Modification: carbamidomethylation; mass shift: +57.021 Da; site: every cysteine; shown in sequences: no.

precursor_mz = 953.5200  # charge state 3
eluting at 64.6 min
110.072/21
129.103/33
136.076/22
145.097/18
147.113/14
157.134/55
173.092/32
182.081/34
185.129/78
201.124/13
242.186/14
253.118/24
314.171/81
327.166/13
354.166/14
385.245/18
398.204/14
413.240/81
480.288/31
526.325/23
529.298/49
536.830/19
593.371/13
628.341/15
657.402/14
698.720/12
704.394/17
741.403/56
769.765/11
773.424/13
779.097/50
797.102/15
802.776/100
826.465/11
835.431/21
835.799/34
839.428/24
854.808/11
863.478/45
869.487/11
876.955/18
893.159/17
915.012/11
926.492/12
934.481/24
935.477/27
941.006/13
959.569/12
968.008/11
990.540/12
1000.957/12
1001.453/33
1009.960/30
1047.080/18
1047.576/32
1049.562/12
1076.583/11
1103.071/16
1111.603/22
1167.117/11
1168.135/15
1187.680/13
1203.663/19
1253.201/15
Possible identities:
- ALEVIKPAHILQEKEEQHQLAVTAY | very strong
Mods: none; Elemental formula: C129H208N34O39; Precursor mass error: +1.5 ppm; Intensity explained: 48%; Backbone bonds with an ion: 17 of 24; Source protein: Eukaryotic translation initiation factor 3 subunit A (EIF3A, Q14152); Organism: Homo sapiens; Neutral mass: 2857.538 Da; Order not shown by the fragments: A1-L2, P7-H9, E13-E16, Q17-H18
Interpreted peaks: y1 at 182.081 | y2 at 253.118 | y3 at 354.166 | y19^2 at 1103.071 | y20^2 at 1167.117 | b2 at 185.129 | b3 at 314.171 | b4 at 413.240 | b5 at 526.325 | b9 at 959.569 | b9^2 at 480.288 | b10^2 at 536.830 | b11^2 at 593.371 | b12^2 at 657.402 | b16^2 at 915.012 | b18^2 at 1047.576 | b19^2 at 1111.603 | b20^2 at 1168.135 | b21^2 at 1203.663 | b22^2 at 1253.201 | a2 at 157.134 | a4 at 385.245 | internal TA-CO at 145.097 | internal TA at 173.092 | internal VT at 201.124 | internal IK at 242.186 | immonium H at 110.072 | immonium Y at 136.076

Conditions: This sample is of Homo sapiens origin. Sample conditions: material: bladder tissue; method: LC-MS/MS, Q Exactive HF. Fragmentation = HCD.